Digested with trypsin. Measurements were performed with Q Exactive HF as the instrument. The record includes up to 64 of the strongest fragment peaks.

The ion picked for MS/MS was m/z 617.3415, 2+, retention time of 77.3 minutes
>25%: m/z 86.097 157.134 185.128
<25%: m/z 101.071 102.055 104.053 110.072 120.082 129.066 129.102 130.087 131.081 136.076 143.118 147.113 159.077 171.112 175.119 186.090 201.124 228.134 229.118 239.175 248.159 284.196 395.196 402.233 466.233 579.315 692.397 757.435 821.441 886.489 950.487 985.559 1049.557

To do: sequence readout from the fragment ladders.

Since the precursor at m/z 617.3415 has charge 2+, its neutral mass is 1232.668 Da.

Series: y; read from: C-terminus; start: water plus a proton (19.018):
y1 147.113: +128.095 = K
y2 248.159: +101.046 = T
y3 395.196: +147.037 = M(+15.99)
y4 466.233: +71.037 = A
y5 579.315: +113.082 = L/I
y6 692.397: +113.082 = L/I
y7 821.441: +129.044 = E
y8 950.487: +129.046 = E
y9 1049.557: +99.070 = V
The last y ion falls 184.12 short of MH+, which corresponds to a gap that may be A + L/I (this step gives no order)

b fragments, read from the N-terminus, starting with one proton (1.007):
b2 185.128: +184.121 = a gap that may be A + L/I (this step gives no order)
b3 284.196: +99.068 = V

Partial sequence: [184.121 Da]VEELLAM[Oxidation]TK. L stands for leucine or isoleucine, which have the same mass.

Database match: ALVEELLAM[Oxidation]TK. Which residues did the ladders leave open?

- AL: calculated 184.121, observed 184.121
Whole peptide: calculated 1232.669 Da, measured 1232.668.

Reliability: 0.99
Fragment assignments: y(1) (147.113), y(2) (248.159), y(3) (395.196), y(4) (466.233), y(5) (579.315), y(6) (692.397), y(7) (821.441), y(8) (950.487), y(9) (1049.557), b(2) (185.128), b(3) (284.196), y(1)-H2O (129.102), y(1)-NH3 (130.087), y(4)-CH4SO (402.233), y(8)-CH4SO (886.489), y(9)-CH4SO (985.559), a(2) (157.134), internal-VE-CO (201.124), internal-VE (229.118), imm L/I (86.097), imm E (102.055), imm M (104.053)